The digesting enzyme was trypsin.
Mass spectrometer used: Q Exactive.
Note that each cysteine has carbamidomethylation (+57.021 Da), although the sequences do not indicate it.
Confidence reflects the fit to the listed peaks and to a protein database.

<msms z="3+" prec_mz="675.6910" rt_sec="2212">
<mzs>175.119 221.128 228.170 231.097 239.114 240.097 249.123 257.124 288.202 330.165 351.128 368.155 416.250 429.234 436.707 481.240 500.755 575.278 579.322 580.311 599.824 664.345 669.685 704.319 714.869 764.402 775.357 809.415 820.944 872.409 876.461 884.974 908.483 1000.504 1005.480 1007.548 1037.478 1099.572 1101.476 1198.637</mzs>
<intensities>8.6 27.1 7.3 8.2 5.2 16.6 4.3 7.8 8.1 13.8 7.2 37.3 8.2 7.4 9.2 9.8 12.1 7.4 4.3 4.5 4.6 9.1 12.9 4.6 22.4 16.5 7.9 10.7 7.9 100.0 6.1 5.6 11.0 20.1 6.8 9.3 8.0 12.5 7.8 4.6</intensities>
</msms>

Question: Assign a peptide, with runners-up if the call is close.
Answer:
1. QQQLVTEVVKPAEAEAER (0.99)

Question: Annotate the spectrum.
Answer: 175.119: y1 | 575.278: y5 | 704.319: y6 | 775.357: y7 | 872.409: y8 | 436.707: y8++ | 1000.504: y9 | 500.755: y9++ | 1099.572: y10 | 1198.637: y11 | 599.824: y11++ | 664.345: y12++ | 714.869: y13++ | 764.402: y14++ | 820.944: y15++ | 884.974: y16++ | 257.124: b2 | 876.461: y16-NH3++ | 239.114: b2-H2O | 240.097: b2-NH3 | 368.155: b3-NH3 | 481.240: b4-NH3 | 579.322: b5-H2O | 580.311: b5-NH3 | 809.415: b7-H2O | 908.483: b8-H2O | 1007.548: b9-H2O | 669.685: precursor-H2O+++ | 228.170: int. VK | 231.097: int. TE | 330.165: int. VTE | 429.234: int. VTEV

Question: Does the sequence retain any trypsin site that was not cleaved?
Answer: Zero.

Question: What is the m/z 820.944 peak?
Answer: The m/z 820.944 peak is y15++, meaning the last 15 residues (LVTEVVKPAEAEAER), charge 2+.